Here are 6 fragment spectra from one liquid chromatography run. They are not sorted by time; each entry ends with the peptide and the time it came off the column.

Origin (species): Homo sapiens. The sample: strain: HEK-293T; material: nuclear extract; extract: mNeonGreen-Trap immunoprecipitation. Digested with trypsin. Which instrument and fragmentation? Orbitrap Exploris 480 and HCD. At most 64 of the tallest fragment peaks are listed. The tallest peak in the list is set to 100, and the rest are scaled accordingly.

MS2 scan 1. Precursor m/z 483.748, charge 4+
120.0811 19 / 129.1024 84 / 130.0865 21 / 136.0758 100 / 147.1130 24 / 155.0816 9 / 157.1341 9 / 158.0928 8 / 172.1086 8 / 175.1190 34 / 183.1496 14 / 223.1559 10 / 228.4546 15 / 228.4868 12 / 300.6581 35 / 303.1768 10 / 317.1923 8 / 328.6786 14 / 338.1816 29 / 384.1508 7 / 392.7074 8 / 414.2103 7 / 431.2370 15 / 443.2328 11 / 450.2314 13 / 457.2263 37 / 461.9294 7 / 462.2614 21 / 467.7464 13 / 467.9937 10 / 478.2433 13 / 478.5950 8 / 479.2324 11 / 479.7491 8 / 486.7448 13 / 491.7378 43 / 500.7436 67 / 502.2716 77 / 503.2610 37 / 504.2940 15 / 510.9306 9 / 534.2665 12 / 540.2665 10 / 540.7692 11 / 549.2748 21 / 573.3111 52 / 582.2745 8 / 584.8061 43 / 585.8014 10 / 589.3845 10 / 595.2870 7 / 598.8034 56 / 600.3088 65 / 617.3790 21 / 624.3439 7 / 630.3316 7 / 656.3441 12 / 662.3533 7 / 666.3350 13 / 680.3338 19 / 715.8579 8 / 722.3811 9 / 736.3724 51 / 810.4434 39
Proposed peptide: RRLDDQESPVYAAQQR
Confidence: almost certain
Assignments:
136.0758  immonium Y
158.0928  y1-NH3
175.1190  y1
303.1768  y2
328.6786  b5 2+
392.7074  b6 2+
414.2103  y3-NH3
431.2370  y3
457.2263  b7 2+
491.7378  b8-H2O 2+
500.7436  b8 2+
502.2716  y4
540.2665  b9-H2O 2+
540.7692  b9-H2O 2+ isotope
549.2748  b9 2+
573.3111  y5
598.8034  b10 2+
656.3441  b5
680.3338  b11 2+
715.8579  b12 2+
736.3724  y6
Recorded at 30.4 min

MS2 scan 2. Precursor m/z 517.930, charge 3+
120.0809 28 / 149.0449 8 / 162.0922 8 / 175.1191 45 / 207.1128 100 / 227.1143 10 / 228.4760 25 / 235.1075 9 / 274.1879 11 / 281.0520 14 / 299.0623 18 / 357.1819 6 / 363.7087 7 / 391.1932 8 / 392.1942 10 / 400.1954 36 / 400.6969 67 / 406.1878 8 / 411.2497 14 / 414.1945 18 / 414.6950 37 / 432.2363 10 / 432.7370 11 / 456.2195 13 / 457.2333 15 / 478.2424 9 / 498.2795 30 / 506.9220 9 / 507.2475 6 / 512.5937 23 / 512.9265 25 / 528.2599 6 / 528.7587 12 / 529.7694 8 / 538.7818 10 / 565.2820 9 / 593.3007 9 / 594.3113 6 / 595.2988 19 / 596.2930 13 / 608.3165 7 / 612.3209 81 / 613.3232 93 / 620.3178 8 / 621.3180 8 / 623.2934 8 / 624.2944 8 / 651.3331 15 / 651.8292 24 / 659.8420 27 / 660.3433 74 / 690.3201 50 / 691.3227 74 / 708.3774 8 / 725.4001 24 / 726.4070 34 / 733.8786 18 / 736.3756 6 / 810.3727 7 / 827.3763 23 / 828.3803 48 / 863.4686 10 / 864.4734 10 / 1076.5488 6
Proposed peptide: SFSRPDHLNSHVR
Confidence: almost certain
Assignments:
120.0809  immonium F
175.1191  y1
207.1128  a2
235.1075  b2
274.1879  y2
411.2497  y3
414.1945  b7 2+
456.2195  int SRPD
478.2424  b4
498.2795  y4
594.3113  y5-H2O
595.2988  y5-NH3
612.3209  y5
690.3201  b6
708.3774  y6-NH3
725.4001  y6
827.3763  b7
Recorded at 24.0 min

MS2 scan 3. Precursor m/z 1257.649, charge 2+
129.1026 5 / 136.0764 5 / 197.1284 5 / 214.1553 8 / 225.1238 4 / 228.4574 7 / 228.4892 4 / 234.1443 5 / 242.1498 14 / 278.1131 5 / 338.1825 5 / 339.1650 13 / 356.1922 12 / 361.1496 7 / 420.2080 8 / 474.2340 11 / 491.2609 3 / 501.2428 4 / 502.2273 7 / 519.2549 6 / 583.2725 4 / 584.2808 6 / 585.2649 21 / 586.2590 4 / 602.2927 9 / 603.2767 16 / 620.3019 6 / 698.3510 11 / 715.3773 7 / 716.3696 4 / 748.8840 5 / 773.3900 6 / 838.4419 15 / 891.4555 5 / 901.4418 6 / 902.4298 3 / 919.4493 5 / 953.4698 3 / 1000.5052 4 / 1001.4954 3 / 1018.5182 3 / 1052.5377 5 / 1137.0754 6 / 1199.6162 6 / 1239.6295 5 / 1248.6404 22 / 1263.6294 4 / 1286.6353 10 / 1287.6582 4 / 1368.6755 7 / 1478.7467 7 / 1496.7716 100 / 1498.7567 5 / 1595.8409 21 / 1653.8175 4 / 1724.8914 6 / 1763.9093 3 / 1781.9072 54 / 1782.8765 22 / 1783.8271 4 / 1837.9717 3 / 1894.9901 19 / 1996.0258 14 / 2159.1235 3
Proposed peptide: QLNYTIGEVPISFVDRVYGESK
Confidence: almost certain
Assignments:
129.1026  y1-H2O
136.0764  immonium Y
197.1284  int VP
214.1553  a2
225.1238  b2-NH3
234.1443  y2
242.1498  b2
278.1131  int NY
338.1825  b3-H2O
339.1650  b3-NH3
356.1922  b3
420.2080  y4
491.2609  a4
501.2428  b4-H2O
502.2273  b4-NH3
519.2549  b4
583.2725  y5
602.2927  b5-H2O
603.2767  b5-NH3
620.3019  b5
715.3773  b6-H2O
748.8840  y13 2+
838.4419  y7
891.4555  y16 2+
901.4418  b8-H2O
902.4298  b8-NH3
919.4493  b8
953.4698  y8
1000.5052  b9-H2O
1001.4954  b9-NH3
1018.5182  b9
1052.5377  y9
1137.0754  y20 2+
1248.6404  precursor-H2O 2+
1286.6353  y11
1496.7716  y13
1595.8409  y14
1724.8914  y15
1763.9093  y16-H2O
1781.9072  y16
1894.9901  y17
1996.0258  y18
Recorded at 83.7 min

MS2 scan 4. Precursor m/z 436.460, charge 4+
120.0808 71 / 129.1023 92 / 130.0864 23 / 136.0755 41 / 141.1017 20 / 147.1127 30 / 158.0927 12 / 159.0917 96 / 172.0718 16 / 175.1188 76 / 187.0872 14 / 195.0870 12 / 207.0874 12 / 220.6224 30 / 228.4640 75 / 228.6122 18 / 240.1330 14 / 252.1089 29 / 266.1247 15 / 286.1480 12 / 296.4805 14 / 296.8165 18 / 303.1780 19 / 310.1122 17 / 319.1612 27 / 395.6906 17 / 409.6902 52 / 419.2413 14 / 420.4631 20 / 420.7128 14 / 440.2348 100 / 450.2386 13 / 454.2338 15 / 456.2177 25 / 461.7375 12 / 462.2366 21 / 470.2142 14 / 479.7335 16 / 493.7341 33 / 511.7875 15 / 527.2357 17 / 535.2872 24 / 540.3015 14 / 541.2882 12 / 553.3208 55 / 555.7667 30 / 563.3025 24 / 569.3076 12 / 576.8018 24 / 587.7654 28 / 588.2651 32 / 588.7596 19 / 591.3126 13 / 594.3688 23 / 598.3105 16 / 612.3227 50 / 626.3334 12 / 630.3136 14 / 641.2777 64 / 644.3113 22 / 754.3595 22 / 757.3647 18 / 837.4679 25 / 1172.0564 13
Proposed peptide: M(ox)RRDGWPAMGIHGDK
Confidence: almost certain
Assignments:
129.1023  y1-H2O
130.0864  y1-NH3
147.1127  y1
159.0917  immonium W
228.6122  y4 2+
310.1122  int HGD
319.1612  y3
409.6902  b6 2+
420.4631  precursor-CH4SO 4+
420.7128  precursor-CH4SO 4+ isotope
456.2177  y4
493.7341  b8 2+
569.3076  y5
587.7654  b10 2+
588.2651  b10 2+ isotope
644.3113  b11 2+
757.3647  y7
Apparently also in the isolation window: HNAFGNIIHQR/3 at m/z 436.23, with y1 175.1188, b2 252.1089, y2 303.1780, y3 440.2348, b4 470.2142, b5 527.2357, y4 553.3208, b6 641.2777, b7 754.3595, y7 837.4679
Recorded at 30.7 min

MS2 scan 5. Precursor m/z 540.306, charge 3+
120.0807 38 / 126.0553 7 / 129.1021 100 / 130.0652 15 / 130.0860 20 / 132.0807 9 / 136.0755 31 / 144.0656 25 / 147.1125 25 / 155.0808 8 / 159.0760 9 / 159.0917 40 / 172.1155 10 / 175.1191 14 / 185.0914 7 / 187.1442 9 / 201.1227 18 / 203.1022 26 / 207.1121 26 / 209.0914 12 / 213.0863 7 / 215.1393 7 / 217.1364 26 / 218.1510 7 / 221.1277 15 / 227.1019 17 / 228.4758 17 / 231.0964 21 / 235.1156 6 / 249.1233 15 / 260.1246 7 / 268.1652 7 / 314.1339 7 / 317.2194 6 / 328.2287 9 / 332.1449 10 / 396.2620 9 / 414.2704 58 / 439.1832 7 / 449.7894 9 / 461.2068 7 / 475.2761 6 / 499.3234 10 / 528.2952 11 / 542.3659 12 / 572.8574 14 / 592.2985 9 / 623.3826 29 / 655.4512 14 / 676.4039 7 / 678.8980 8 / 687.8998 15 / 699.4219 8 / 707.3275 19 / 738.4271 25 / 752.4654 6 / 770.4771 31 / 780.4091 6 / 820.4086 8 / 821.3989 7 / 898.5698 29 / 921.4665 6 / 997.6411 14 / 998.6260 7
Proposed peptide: (ac)-TTETFVKDIKPGLK
Confidence: almost certain
Assignments:
120.0807  immonium F
129.1021  y1-H2O
130.0860  y1-NH3
144.0656  b1
147.1125  y1
155.0808  int PG
203.1022  int TE-CO
213.0863  int TE-H2O
221.1277  int TF-CO
227.1019  b2-H2O
231.0964  int TE
249.1233  int TF
268.1652  int PGL
314.1339  int TET-H2O
317.2194  y3
328.2287  y6 2+
332.1449  int TET
396.2620  y4-H2O
414.2704  y4
449.7894  y8 2+
499.3234  y9 2+
542.3659  y5
572.8574  y10 2+
623.3826  y11 2+
655.4512  y6
678.8980  y12-H2O 2+
687.8998  y12 2+
738.4271  y13 2+
752.4654  y7-H2O
770.4771  y7
898.5698  y8
997.6411  y9
Recorded at 55.6 min

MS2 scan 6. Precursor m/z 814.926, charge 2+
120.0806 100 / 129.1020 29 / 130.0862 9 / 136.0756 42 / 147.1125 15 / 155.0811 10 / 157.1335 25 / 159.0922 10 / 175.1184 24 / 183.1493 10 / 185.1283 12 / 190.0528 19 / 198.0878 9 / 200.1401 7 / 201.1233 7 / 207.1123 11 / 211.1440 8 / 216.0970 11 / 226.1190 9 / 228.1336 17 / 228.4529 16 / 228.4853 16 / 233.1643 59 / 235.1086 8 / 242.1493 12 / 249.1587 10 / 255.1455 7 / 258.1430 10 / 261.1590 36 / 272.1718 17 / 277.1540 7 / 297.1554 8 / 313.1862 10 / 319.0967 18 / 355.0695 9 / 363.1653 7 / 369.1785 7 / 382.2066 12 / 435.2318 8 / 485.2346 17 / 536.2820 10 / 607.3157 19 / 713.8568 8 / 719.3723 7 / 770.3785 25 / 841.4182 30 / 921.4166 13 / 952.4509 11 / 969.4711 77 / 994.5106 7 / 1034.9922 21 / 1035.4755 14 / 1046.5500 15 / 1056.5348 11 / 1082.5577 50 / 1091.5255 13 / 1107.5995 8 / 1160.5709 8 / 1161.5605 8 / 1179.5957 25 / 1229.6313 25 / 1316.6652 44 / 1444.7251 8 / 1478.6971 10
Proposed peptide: ALQSFIQAYATYPR
Confidence: almost certain
Assignments:
120.0806  immonium F
136.0756  immonium Y
157.1335  a2
175.1184  y1
185.1283  b2
198.0878  int QS-H2O
207.1123  int SF-CO
216.0970  int QS
233.1643  int FI-CO
235.1086  int SF
242.1493  int LQ
255.1455  y2-NH3
261.1590  int FI
272.1718  y2
313.1862  b3
363.1653  int QSF
382.2066  b4-H2O
435.2318  y3
485.2346  y8 2+
536.2820  y4
607.3157  y5
713.8568  y12-H2O 2+
770.3785  y6
841.4182  y7
952.4509  y8-NH3
969.4711  y8
1082.5577  y9
1229.6313  y10
1316.6652  y11
1444.7251  y12
Recorded at 74.2 min